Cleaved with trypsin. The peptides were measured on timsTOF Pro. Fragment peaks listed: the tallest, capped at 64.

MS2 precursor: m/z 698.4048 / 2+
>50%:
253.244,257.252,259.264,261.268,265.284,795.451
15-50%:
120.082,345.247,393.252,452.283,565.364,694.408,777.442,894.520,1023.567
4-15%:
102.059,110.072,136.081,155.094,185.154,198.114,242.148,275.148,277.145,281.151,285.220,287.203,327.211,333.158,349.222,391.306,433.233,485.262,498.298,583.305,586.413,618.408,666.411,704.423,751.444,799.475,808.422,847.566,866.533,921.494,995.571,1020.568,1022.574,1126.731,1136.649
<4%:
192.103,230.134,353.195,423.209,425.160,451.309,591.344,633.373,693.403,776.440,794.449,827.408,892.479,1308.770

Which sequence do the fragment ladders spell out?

The 2+ precursor ion, m/z 698.4048, has neutral mass 1394.795 Da.

b series | from N-terminus | start H+ (1.007):
b1 452.283: +451.276 = F with the terminal +304.21
b2 565.364: +113.081 = L/I
b3 694.408: +129.044 = E
b4 795.451: +101.043 = T
b5 894.520: +99.069 = V
b6 1023.567: +129.047 = E
b7 1136.649: +113.082 = L/I
From the final b ion to the full peptide (MH+, water subtracted): 241.14 = a gap that could be L/I + Q

These steps get as far as (+304.21)-FLETVEL[241.14 Da], leaving the gaps open. L is written for L/I.

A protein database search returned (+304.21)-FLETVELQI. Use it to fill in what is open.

QI weighs 241.143, for the gap of 241.14.
Total: 1394.798 Da calculated, 1394.795 Da from the precursor.

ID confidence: 0.99
Identified fragments:
m/z 795.451: b4
m/z 777.442: b4-H2O
m/z 694.408: b3
m/z 1023.567: b6
m/z 894.520: b5
m/z 565.364: b2
m/z 120.082: immonium F
m/z 452.283: b1
m/z 995.571: a6
m/z 485.262: y4-NH3
m/z 666.411: a3
m/z 1136.649: b7
m/z 242.148: y2-H2O
m/z 866.533: a5